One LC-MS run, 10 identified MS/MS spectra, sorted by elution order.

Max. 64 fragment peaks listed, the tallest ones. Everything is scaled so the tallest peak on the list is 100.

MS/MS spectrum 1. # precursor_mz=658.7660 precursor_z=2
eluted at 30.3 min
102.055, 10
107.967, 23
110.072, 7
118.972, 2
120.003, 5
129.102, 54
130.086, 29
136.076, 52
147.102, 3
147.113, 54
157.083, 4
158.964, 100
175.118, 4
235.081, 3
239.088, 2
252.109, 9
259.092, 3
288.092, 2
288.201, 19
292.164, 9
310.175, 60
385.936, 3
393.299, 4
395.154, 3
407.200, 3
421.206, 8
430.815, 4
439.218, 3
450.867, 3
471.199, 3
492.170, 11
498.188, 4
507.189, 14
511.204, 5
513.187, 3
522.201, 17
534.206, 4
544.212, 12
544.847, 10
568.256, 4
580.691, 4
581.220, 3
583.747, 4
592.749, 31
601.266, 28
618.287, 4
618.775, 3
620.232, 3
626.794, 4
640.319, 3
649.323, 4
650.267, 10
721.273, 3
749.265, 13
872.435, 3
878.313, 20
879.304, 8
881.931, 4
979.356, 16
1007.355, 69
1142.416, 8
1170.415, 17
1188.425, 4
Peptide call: AC[+45.9877]RDQEEEYK 90%
Assignments:
102.055, 10 = imm(E)
107.967, 23 = none
110.072, 7 = none
118.972, 2 = none
120.003, 5 = none
129.102, 54 = y1-H2O
130.086, 29 = y1-NH3
136.076, 52 = imm(Y)
147.102, 3 = none
147.113, 54 = y1
157.083, 4 = none
158.964, 100 = none
175.118, 4 = none
235.081, 3 = none
239.088, 2 = none
252.109, 9 = none
259.092, 3 = int EE
288.092, 2 = none
288.201, 19 = none
292.164, 9 = y2-H2O
310.175, 60 = y2
385.936, 3 = none
393.299, 4 = none
395.154, 3 = none
407.200, 3 = none
421.206, 8 = y3-H2O
430.815, 4 = none
439.218, 3 = y3
450.867, 3 = none
471.199, 3 = none
492.170, 11 = b4
498.188, 4 = none
507.189, 14 = none
511.204, 5 = none
513.187, 3 = none
522.201, 17 = none
534.206, 4 = none
544.212, 12 = none
544.847, 10 = none
568.256, 4 = y4
580.691, 4 = none
581.220, 3 = none
583.747, 4 = none
592.749, 31 = none
601.266, 28 = none
618.287, 4 = none
618.775, 3 = none
620.232, 3 = b5
626.794, 4 = none
640.319, 3 = none
649.323, 4 = none
650.267, 10 = none
721.273, 3 = a6
749.265, 13 = b6
872.435, 3 = none
878.313, 20 = b7
879.304, 8 = none
881.931, 4 = none
979.356, 16 = a8
1007.355, 69 = b8
1142.416, 8 = a9
1170.415, 17 = b9
1188.425, 4 = none

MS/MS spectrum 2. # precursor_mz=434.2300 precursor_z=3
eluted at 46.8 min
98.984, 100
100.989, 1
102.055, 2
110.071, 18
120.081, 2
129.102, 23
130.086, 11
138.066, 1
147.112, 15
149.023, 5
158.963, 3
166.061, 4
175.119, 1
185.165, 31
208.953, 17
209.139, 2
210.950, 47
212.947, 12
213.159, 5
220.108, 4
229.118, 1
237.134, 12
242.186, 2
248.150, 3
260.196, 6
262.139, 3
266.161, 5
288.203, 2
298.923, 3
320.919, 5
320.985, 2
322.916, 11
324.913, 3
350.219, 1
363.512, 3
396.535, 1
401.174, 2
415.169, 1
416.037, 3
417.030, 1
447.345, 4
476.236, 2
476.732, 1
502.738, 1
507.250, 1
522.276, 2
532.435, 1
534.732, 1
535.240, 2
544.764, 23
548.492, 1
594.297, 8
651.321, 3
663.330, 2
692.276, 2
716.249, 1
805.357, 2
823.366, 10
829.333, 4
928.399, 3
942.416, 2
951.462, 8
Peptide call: IVHKGDEC[+45.9877]ILK 90%
Assignments:
98.984, 100 = none
100.989, 1 = none
102.055, 2 = imm(E)
110.071, 18 = imm(H)
120.081, 2 = none
129.102, 23 = y1-H2O
130.086, 11 = y1-NH3
138.066, 1 = none
147.112, 15 = y1
149.023, 5 = none
158.963, 3 = none
166.061, 4 = none
175.119, 1 = none
185.165, 31 = a2
208.953, 17 = none
209.139, 2 = none
210.950, 47 = none
212.947, 12 = none
213.159, 5 = b2
220.108, 4 = none
229.118, 1 = none
237.134, 12 = none
242.186, 2 = y2-H2O
248.150, 3 = none
260.196, 6 = y2
262.139, 3 = none
266.161, 5 = none
288.203, 2 = none
298.923, 3 = none
320.919, 5 = none
320.985, 2 = none
322.916, 11 = none
324.913, 3 = none
350.219, 1 = b3
363.512, 3 = y9^3
396.535, 1 = y10^3
401.174, 2 = none
415.169, 1 = none
416.037, 3 = none
417.030, 1 = none
447.345, 4 = none
476.236, 2 = y8^2
476.732, 1 = none
502.738, 1 = none
507.250, 1 = none
522.276, 2 = y4
532.435, 1 = none
534.732, 1 = none
535.240, 2 = none
544.764, 23 = y9^2
548.492, 1 = none
594.297, 8 = y10^2
651.321, 3 = y5
663.330, 2 = none
692.276, 2 = none
716.249, 1 = none
805.357, 2 = y7-H2O
823.366, 10 = y7
829.333, 4 = none
928.399, 3 = b8
942.416, 2 = none
951.462, 8 = y8

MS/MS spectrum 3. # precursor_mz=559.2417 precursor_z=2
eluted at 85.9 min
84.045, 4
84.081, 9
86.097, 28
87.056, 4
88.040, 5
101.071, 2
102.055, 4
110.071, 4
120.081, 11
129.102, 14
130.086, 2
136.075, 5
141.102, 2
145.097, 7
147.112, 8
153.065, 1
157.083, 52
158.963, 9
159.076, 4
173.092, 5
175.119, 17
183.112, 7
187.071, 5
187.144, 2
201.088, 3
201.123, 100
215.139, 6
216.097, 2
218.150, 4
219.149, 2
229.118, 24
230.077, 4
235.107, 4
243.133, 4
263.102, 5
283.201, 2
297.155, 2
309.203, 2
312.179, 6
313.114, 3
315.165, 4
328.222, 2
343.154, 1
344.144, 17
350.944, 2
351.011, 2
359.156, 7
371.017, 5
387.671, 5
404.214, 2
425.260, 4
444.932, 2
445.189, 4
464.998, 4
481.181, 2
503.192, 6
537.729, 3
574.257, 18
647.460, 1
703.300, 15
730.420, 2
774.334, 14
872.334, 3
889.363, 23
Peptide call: DLDAEC[+45.9877]LHR 90%
Assignments:
84.045, 4 = imm(E-H2O)
84.081, 9 = none
86.097, 28 = imm(L/I)
87.056, 4 = none
88.040, 5 = a1
101.071, 2 = none
102.055, 4 = imm(E)
110.071, 4 = imm(H)
120.081, 11 = none
129.102, 14 = none
130.086, 2 = none
136.075, 5 = none
141.102, 2 = none
145.097, 7 = none
147.112, 8 = none
153.065, 1 = none
157.083, 52 = none
158.963, 9 = none
159.076, 4 = int DA-CO
173.092, 5 = int AE-CO
175.119, 17 = y1
183.112, 7 = none
187.071, 5 = int DA
187.144, 2 = none
201.088, 3 = int AE
201.123, 100 = a2
215.139, 6 = none
216.097, 2 = none
218.150, 4 = none
219.149, 2 = none
229.118, 24 = b2
230.077, 4 = none
235.107, 4 = none
243.133, 4 = none
263.102, 5 = none
283.201, 2 = none
297.155, 2 = none
309.203, 2 = none
312.179, 6 = y2
313.114, 3 = none
315.165, 4 = none
328.222, 2 = none
343.154, 1 = none
344.144, 17 = b3
350.944, 2 = none
351.011, 2 = none
359.156, 7 = none
371.017, 5 = none
387.671, 5 = y6^2
404.214, 2 = none
425.260, 4 = y3
444.932, 2 = none
445.189, 4 = y7^2
464.998, 4 = none
481.181, 2 = none
503.192, 6 = none
537.729, 3 = none
574.257, 18 = y4
647.460, 1 = none
703.300, 15 = y5
730.420, 2 = none
774.334, 14 = y6
872.334, 3 = y7-NH3
889.363, 23 = y7

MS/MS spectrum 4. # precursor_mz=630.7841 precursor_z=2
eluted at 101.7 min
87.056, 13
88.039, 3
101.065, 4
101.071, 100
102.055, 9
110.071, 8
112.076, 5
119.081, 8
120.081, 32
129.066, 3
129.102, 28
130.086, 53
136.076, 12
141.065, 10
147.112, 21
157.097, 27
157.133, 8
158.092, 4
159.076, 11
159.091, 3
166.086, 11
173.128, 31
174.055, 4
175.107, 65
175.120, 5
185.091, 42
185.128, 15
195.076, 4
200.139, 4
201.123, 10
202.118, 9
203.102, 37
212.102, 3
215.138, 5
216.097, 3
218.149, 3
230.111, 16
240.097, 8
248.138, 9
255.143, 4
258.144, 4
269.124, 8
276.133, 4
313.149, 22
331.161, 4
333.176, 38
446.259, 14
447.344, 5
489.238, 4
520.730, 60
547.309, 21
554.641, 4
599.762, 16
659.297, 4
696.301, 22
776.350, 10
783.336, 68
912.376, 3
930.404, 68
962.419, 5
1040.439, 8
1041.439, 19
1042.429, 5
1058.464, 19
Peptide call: TTQFSC[+45.9877]TLGEK 90%
Assignments:
87.056, 13 = none
88.039, 3 = none
101.065, 4 = none
101.071, 100 = imm(Q)
102.055, 9 = imm(E)
110.071, 8 = none
112.076, 5 = none
119.081, 8 = none
120.081, 32 = imm(F)
129.066, 3 = none
129.102, 28 = y1-H2O
130.086, 53 = y1-NH3
136.076, 12 = none
141.065, 10 = none
147.112, 21 = y1
157.097, 27 = none
157.133, 8 = none
158.092, 4 = none
159.076, 11 = none
159.091, 3 = none
166.086, 11 = none
173.128, 31 = none
174.055, 4 = none
175.107, 65 = a2
175.120, 5 = none
185.091, 42 = b2-H2O
185.128, 15 = none
195.076, 4 = none
200.139, 4 = none
201.123, 10 = none
202.118, 9 = int TQ-CO
203.102, 37 = b2
212.102, 3 = int TQ-H2O
215.138, 5 = int TL
216.097, 3 = none
218.149, 3 = none
230.111, 16 = int TQ
240.097, 8 = none
248.138, 9 = int QF-CO
255.143, 4 = none
258.144, 4 = y2-H2O
269.124, 8 = none
276.133, 4 = int QF
313.149, 22 = b3-H2O
331.161, 4 = b3
333.176, 38 = y3
446.259, 14 = y4
447.344, 5 = none
489.238, 4 = none
520.730, 60 = y9-H2O^2
547.309, 21 = y5
554.641, 4 = none
599.762, 16 = none
659.297, 4 = none
696.301, 22 = y6
776.350, 10 = none
783.336, 68 = y7
912.376, 3 = none
930.404, 68 = y8
962.419, 5 = none
1040.439, 8 = none
1041.439, 19 = y9-NH3
1042.429, 5 = none
1058.464, 19 = y9

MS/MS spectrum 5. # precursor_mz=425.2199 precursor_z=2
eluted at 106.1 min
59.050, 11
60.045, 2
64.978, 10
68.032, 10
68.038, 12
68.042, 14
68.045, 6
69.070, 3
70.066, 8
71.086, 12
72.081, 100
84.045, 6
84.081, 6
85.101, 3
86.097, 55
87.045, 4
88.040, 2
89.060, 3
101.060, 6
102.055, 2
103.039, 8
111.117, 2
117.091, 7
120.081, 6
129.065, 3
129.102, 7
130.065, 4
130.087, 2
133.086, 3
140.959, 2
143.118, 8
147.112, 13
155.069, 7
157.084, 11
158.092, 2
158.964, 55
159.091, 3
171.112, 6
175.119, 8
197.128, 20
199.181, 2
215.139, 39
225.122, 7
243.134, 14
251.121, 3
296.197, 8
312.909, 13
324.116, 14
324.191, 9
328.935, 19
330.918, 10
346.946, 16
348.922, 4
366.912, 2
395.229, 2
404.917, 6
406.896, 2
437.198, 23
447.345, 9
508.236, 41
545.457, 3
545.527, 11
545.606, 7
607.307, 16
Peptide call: ELVALC[+45.9877]R 90%
Assignments:
59.050, 11 = none
60.045, 2 = none
64.978, 10 = none
68.032, 10 = none
68.038, 12 = none
68.042, 14 = none
68.045, 6 = none
69.070, 3 = none
70.066, 8 = none
71.086, 12 = none
72.081, 100 = imm(V)
84.045, 6 = imm(E-H2O)
84.081, 6 = none
85.101, 3 = none
86.097, 55 = imm(L/I)
87.045, 4 = none
88.040, 2 = none
89.060, 3 = none
101.060, 6 = none
102.055, 2 = a1
103.039, 8 = none
111.117, 2 = none
117.091, 7 = none
120.081, 6 = none
129.065, 3 = none
129.102, 7 = none
130.065, 4 = none
130.087, 2 = none
133.086, 3 = none
140.959, 2 = none
143.118, 8 = int VA-CO
147.112, 13 = none
155.069, 7 = none
157.084, 11 = none
158.092, 2 = y1-NH3
158.964, 55 = none
159.091, 3 = none
171.112, 6 = int VA
175.119, 8 = y1
197.128, 20 = none
199.181, 2 = none
215.139, 39 = a2
225.122, 7 = b2-H2O
243.134, 14 = b2
251.121, 3 = none
296.197, 8 = none
312.909, 13 = none
324.116, 14 = y2
324.191, 9 = b3-H2O
328.935, 19 = none
330.918, 10 = none
346.946, 16 = none
348.922, 4 = none
366.912, 2 = none
395.229, 2 = b4-H2O
404.917, 6 = none
406.896, 2 = none
437.198, 23 = y3
447.345, 9 = none
508.236, 41 = y4
545.457, 3 = none
545.527, 11 = none
545.606, 7 = none
607.307, 16 = y5

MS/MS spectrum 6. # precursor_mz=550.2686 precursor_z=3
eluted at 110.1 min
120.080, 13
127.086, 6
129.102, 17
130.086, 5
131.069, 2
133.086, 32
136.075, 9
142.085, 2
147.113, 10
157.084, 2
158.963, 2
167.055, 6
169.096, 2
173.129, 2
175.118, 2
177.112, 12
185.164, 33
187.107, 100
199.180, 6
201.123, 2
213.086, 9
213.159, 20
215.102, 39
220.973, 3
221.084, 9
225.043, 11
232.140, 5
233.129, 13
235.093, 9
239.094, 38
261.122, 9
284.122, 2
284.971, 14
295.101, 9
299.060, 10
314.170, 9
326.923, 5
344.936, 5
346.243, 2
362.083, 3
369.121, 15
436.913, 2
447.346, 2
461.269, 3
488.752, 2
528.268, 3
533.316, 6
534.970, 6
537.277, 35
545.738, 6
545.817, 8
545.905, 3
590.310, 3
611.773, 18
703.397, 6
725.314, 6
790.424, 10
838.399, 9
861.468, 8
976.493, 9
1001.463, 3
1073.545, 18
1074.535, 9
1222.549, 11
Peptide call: DVVIC[+45.9877]PDASLEDAKK 90%
Assignments:
120.080, 13 = none
127.086, 6 = none
129.102, 17 = y1-H2O
130.086, 5 = y1-NH3
131.069, 2 = none
133.086, 32 = none
136.075, 9 = none
142.085, 2 = none
147.113, 10 = y1
157.084, 2 = none
158.963, 2 = none
167.055, 6 = none
169.096, 2 = none
173.129, 2 = int SL-CO
175.118, 2 = none
177.112, 12 = none
185.164, 33 = int VI-CO
187.107, 100 = a2
199.180, 6 = none
201.123, 2 = int SL
213.086, 9 = int PD
213.159, 20 = int VI
215.102, 39 = b2
220.973, 3 = none
221.084, 9 = none
225.043, 11 = none
232.140, 5 = none
233.129, 13 = none
235.093, 9 = none
239.094, 38 = none
261.122, 9 = none
284.122, 2 = int PDA
284.971, 14 = none
295.101, 9 = none
299.060, 10 = none
314.170, 9 = b3
326.923, 5 = none
344.936, 5 = none
346.243, 2 = y3
362.083, 3 = int C[+45.9877]PD
369.121, 15 = none
436.913, 2 = none
447.346, 2 = none
461.269, 3 = y4
488.752, 2 = y9^2
528.268, 3 = y10-H2O^2
533.316, 6 = none
534.970, 6 = none
537.277, 35 = y10^2
545.738, 6 = none
545.817, 8 = none
545.905, 3 = none
590.310, 3 = y5
611.773, 18 = y11^2
703.397, 6 = y6
725.314, 6 = none
790.424, 10 = y7
838.399, 9 = none
861.468, 8 = y8
976.493, 9 = y9
1001.463, 3 = none
1073.545, 18 = y10
1074.535, 9 = none
1222.549, 11 = y11

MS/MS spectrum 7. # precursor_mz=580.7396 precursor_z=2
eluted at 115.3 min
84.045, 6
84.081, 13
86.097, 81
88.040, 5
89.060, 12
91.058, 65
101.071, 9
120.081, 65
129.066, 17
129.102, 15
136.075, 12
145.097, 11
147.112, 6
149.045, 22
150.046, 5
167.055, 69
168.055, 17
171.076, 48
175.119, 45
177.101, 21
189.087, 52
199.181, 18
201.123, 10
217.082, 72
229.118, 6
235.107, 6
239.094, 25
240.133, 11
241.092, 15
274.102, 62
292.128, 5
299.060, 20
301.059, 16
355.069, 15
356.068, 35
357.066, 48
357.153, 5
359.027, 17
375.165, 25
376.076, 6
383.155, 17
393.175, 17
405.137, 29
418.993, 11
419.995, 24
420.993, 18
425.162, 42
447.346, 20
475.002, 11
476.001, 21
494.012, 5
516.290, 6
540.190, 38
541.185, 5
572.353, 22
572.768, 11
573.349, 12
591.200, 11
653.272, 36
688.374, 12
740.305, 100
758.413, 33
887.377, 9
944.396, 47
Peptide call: TDGFSLDTC[+45.9877]R 90%
Assignments:
84.045, 6 = none
84.081, 13 = none
86.097, 81 = imm(L/I)
88.040, 5 = imm(D)
89.060, 12 = none
91.058, 65 = none
101.071, 9 = none
120.081, 65 = imm(F)
129.066, 17 = none
129.102, 15 = none
136.075, 12 = none
145.097, 11 = none
147.112, 6 = none
149.045, 22 = none
150.046, 5 = none
167.055, 69 = none
168.055, 17 = none
171.076, 48 = none
175.119, 45 = y1
177.101, 21 = none
189.087, 52 = a2
199.181, 18 = none
201.123, 10 = int SL
217.082, 72 = b2
229.118, 6 = int LD
235.107, 6 = int FS
239.094, 25 = none
240.133, 11 = none
241.092, 15 = none
274.102, 62 = b3
292.128, 5 = int GFS
299.060, 20 = none
301.059, 16 = none
355.069, 15 = none
356.068, 35 = none
357.066, 48 = none
357.153, 5 = none
359.027, 17 = none
375.165, 25 = none
376.076, 6 = none
383.155, 17 = none
393.175, 17 = none
405.137, 29 = none
418.993, 11 = none
419.995, 24 = none
420.993, 18 = none
425.162, 42 = y3
447.346, 20 = none
475.002, 11 = none
476.001, 21 = none
494.012, 5 = none
516.290, 6 = none
540.190, 38 = y4
541.185, 5 = none
572.353, 22 = none
572.768, 11 = none
573.349, 12 = none
591.200, 11 = none
653.272, 36 = y5
688.374, 12 = none
740.305, 100 = y6
758.413, 33 = none
887.377, 9 = y7
944.396, 47 = y8

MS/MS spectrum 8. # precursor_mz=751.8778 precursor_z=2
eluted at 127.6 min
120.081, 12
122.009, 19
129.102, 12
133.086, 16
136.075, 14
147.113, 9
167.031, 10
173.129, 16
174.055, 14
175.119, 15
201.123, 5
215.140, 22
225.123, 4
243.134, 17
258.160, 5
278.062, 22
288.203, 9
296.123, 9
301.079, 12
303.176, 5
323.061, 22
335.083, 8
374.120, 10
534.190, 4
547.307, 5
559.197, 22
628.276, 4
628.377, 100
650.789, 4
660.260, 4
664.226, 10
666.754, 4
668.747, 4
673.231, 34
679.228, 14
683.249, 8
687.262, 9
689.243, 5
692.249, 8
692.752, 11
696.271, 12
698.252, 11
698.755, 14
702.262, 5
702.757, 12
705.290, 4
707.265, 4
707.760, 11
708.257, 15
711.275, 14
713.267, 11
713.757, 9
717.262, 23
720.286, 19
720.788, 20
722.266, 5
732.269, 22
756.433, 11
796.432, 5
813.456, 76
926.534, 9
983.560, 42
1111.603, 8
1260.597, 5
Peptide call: ELC[+45.9877]QGLGQPGSVLR 90%
Assignments:
120.081, 12 = none
122.009, 19 = none
129.102, 12 = none
133.086, 16 = none
136.075, 14 = none
147.113, 9 = none
167.031, 10 = none
173.129, 16 = none
174.055, 14 = none
175.119, 15 = y1
201.123, 5 = none
215.140, 22 = a2
225.123, 4 = b2-H2O
243.134, 17 = b2
258.160, 5 = none
278.062, 22 = none
288.203, 9 = y2
296.123, 9 = none
301.079, 12 = none
303.176, 5 = none
323.061, 22 = none
335.083, 8 = int C[+45.9877]QG
374.120, 10 = b3-H2O
534.190, 4 = none
547.307, 5 = y11-H2O^2
559.197, 22 = b5-H2O
628.276, 4 = none
628.377, 100 = y6
650.789, 4 = none
660.260, 4 = none
664.226, 10 = none
666.754, 4 = none
668.747, 4 = none
673.231, 34 = none
679.228, 14 = none
683.249, 8 = none
687.262, 9 = none
689.243, 5 = none
692.249, 8 = none
692.752, 11 = none
696.271, 12 = none
698.252, 11 = none
698.755, 14 = none
702.262, 5 = none
702.757, 12 = none
705.290, 4 = none
707.265, 4 = none
707.760, 11 = none
708.257, 15 = none
711.275, 14 = none
713.267, 11 = none
713.757, 9 = none
717.262, 23 = none
720.286, 19 = none
720.788, 20 = none
722.266, 5 = none
732.269, 22 = none
756.433, 11 = y7
796.432, 5 = y8-NH3
813.456, 76 = y8
926.534, 9 = y9
983.560, 42 = y10
1111.603, 8 = none
1260.597, 5 = none

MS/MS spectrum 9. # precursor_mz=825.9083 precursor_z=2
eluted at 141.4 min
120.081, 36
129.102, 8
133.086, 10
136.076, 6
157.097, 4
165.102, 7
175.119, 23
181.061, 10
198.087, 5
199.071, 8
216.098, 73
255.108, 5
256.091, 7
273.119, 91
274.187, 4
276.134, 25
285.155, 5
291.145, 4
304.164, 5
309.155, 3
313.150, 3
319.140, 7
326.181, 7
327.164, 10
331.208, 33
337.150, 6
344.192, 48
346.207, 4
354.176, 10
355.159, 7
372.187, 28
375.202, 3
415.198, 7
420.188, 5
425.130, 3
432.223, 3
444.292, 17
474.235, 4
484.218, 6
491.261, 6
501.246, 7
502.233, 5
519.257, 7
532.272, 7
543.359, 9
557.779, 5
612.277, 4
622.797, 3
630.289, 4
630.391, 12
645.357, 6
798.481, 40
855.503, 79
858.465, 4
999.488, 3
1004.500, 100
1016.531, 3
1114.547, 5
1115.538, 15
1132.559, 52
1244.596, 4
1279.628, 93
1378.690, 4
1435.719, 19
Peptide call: SQGVFQC[+45.9877]GPASVIGVR 90%
Assignments:
120.081, 36 = imm(F)
129.102, 8 = int GV-CO
133.086, 10 = none
136.076, 6 = none
157.097, 4 = int GV
165.102, 7 = none
175.119, 23 = y1
181.061, 10 = none
198.087, 5 = b2-H2O
199.071, 8 = b2-NH3
216.098, 73 = b2
255.108, 5 = b3-H2O
256.091, 7 = b3-NH3
273.119, 91 = b3
274.187, 4 = y2
276.134, 25 = int FQ
285.155, 5 = int QGV
291.145, 4 = none
304.164, 5 = int GVF
309.155, 3 = none
313.150, 3 = int GPAS
319.140, 7 = none
326.181, 7 = none
327.164, 10 = none
331.208, 33 = y3
337.150, 6 = none
344.192, 48 = a4
346.207, 4 = none
354.176, 10 = b4-H2O
355.159, 7 = b4-NH3
372.187, 28 = b4
375.202, 3 = int VFQ
415.198, 7 = none
420.188, 5 = none
425.130, 3 = int FQC[+45.9877]
432.223, 3 = int QGVF
444.292, 17 = y4
474.235, 4 = none
484.218, 6 = none
491.261, 6 = a5
501.246, 7 = b5-H2O
502.233, 5 = b5-NH3
519.257, 7 = b5
532.272, 7 = none
543.359, 9 = y5
557.779, 5 = y11-H2O^2
612.277, 4 = none
622.797, 3 = none
630.289, 4 = b6-NH3
630.391, 12 = y6
645.357, 6 = none
798.481, 40 = y8
855.503, 79 = y9
858.465, 4 = none
999.488, 3 = none
1004.500, 100 = y10
1016.531, 3 = none
1114.547, 5 = y11-H2O
1115.538, 15 = y11-NH3
1132.559, 52 = y11
1244.596, 4 = none
1279.628, 93 = y12
1378.690, 4 = y13
1435.719, 19 = y14

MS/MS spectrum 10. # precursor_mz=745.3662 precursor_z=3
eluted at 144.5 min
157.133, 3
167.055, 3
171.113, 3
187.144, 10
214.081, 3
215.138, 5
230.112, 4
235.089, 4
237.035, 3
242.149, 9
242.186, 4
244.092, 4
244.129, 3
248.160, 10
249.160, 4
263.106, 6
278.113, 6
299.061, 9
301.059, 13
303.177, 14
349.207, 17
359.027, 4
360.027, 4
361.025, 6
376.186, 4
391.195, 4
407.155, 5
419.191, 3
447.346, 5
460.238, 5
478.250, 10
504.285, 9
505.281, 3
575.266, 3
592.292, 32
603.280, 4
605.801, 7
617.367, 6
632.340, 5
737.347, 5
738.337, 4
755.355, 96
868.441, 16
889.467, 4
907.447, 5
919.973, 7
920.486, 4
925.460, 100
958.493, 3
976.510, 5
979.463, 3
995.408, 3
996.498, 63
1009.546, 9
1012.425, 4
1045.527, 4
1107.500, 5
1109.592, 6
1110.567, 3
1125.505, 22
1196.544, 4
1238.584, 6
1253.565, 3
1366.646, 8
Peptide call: IKDFLQGSSC[+45.9877]IAGIYNETTK 90%
Assignments:
157.133, 3 = none
167.055, 3 = none
171.113, 3 = int GI
187.144, 10 = none
214.081, 3 = none
215.138, 5 = none
230.112, 4 = none
235.089, 4 = none
237.035, 3 = int SC[+45.9877]
242.149, 9 = int LQ
242.186, 4 = b2
244.092, 4 = int NE
244.129, 3 = b4-NH3^2
248.160, 10 = y2
249.160, 4 = none
263.106, 6 = none
278.113, 6 = int YN
299.061, 9 = none
301.059, 13 = none
303.177, 14 = none
349.207, 17 = y3
359.027, 4 = none
360.027, 4 = none
361.025, 6 = none
376.186, 4 = int DFL
391.195, 4 = int KDF
407.155, 5 = int YNE
419.191, 3 = none
447.346, 5 = none
460.238, 5 = y4-H2O
478.250, 10 = y4
504.285, 9 = b4
505.281, 3 = none
575.266, 3 = y5-NH3
592.292, 32 = y5
603.280, 4 = none
605.801, 7 = none
617.367, 6 = b5
632.340, 5 = none
737.347, 5 = y6-H2O
738.337, 4 = none
755.355, 96 = y6
868.441, 16 = y7
889.467, 4 = b8
907.447, 5 = y8-H2O
919.973, 7 = none
920.486, 4 = none
925.460, 100 = y8
958.493, 3 = b9-H2O
976.510, 5 = b9
979.463, 3 = y9-NH3
995.408, 3 = none
996.498, 63 = y9
1009.546, 9 = none
1012.425, 4 = none
1045.527, 4 = none
1107.500, 5 = b10-H2O
1109.592, 6 = none
1110.567, 3 = none
1125.505, 22 = b10
1196.544, 4 = none
1238.584, 6 = b11
1253.565, 3 = none
1366.646, 8 = b13

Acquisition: The enzyme used for digestion was trypsin. For these measurements the instrument was Q Exactive and fragmentation was done by HCD.